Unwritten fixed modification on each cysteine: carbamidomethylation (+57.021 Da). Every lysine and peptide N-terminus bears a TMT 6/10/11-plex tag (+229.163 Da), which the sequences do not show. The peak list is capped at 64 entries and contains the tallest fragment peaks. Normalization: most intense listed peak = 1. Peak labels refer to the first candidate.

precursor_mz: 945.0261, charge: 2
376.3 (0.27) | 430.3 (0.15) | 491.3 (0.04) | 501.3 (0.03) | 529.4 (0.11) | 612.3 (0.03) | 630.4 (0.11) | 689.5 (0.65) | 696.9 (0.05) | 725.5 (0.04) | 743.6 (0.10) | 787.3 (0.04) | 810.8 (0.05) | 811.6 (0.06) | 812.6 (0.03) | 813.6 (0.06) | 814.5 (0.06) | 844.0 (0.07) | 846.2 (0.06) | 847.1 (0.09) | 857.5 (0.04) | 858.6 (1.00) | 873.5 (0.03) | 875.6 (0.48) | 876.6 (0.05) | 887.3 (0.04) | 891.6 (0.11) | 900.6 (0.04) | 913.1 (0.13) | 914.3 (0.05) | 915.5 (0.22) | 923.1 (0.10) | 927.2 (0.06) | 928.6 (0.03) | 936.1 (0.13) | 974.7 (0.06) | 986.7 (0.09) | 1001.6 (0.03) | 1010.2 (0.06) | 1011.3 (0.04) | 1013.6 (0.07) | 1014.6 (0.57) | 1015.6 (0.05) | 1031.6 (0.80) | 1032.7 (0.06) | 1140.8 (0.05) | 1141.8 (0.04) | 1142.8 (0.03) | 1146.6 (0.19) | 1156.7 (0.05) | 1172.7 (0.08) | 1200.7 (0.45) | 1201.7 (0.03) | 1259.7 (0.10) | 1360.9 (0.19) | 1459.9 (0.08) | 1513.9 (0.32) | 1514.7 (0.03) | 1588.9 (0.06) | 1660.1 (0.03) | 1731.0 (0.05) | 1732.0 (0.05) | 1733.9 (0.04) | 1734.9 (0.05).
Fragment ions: y1 376.3, b2 430.3, y2 491.3, b3 529.4, b4-18 612.3, b4 630.4, y4 689.5, b5-18 725.5, b5 743.6, y5-18 857.5, b6 858.6, y5 875.6, y5 iso1 876.6, b7 915.5, precursor-18^2 936.1, y6 974.7, a8 986.7, y7-18 1013.6, b8 1014.6, b8 iso1 1015.6, y7 1031.6, y7 iso1 1032.7, y8 1146.6, a9 1172.7, b9 1200.7, b9 iso1 1201.7, y9 1259.7, y10 1360.9, y11 1459.9, b12 1513.9, b12 iso1 1514.7, y12 1588.9
Call: AEVTLDGVWPTDK, almost certain, 99%
Modified residues: only the fixed ones
Explained intensity: 79%
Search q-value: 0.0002
Species: Homo sapiens
Measured neutral mass: 1888.038 Da

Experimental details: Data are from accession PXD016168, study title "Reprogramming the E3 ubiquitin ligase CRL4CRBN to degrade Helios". The sample derives from Homo sapiens. Sample details: run type: fraction series; strain: Jurkat; material: cells; health: T-cell acute lymphoblastic leukemia cell line; time: 4 hours; tmt channels: vehicle (DMSO) x3, ALV1 1 µM, ALV2 1 µM; fraction: 20. Protein cleavage by trypsin. Mass spectrometer Orbitrap Fusion Lumos, fragmentation CID. Fragment masses are of low resolution, good to about 0.5 m/z.